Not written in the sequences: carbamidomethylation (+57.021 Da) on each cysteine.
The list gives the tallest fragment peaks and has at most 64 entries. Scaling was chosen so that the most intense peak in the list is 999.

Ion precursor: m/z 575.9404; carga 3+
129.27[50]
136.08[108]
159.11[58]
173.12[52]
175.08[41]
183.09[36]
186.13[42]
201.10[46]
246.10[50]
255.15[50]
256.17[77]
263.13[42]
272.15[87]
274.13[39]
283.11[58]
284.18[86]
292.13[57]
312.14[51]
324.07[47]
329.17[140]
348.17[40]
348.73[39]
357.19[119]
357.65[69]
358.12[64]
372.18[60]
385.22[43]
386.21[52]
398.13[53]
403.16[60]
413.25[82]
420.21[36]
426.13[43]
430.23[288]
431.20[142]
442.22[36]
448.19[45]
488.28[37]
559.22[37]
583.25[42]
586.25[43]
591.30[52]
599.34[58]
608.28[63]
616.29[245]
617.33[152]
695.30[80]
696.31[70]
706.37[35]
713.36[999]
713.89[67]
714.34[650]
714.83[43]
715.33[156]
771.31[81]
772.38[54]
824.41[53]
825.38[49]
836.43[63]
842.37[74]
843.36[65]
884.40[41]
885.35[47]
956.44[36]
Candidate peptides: {"GKDFYCLEPWTGPR": "near certain"}
Modified residues: only the fixed ones
Chemical formula: C79H112N20O22S
Precursor mass error: +0.7 ppm
Protein's organism: Trichodesmium erythraeum
Measured neutral mass: 1724.799 Da
Stretches of unproven order: G1-K2, D3-F4, Y5-C6
Explained peaks:
- 175.08: y1
- 272.15: y2
- 329.17: y3
- 430.23: y4
- 616.29: y5
- 713.36: y6
- 357.19: y6++
- 842.37: y7
- 186.13: b2
- 448.19: b4
- 771.31: b6
- 884.40: b7
- 255.15: y2-NH3
- 312.14: y3-NH3
- 695.30: y6-H2O
- 824.41: y7-H2O
- 283.11: b3-H2O
- 284.18: b3-NH3
- 136.08: immonium Y
- 159.11: immonium W

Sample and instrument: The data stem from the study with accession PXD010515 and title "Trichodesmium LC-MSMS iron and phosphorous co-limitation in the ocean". The biological source of the sample is Trichodesmium erythraeum IMS101. The sample: strain: IMS101. Digest: trypsin. Instrument for these spectra: Orbitrap Fusion. The fragment scans are low resolution (about ±0.5 m/z).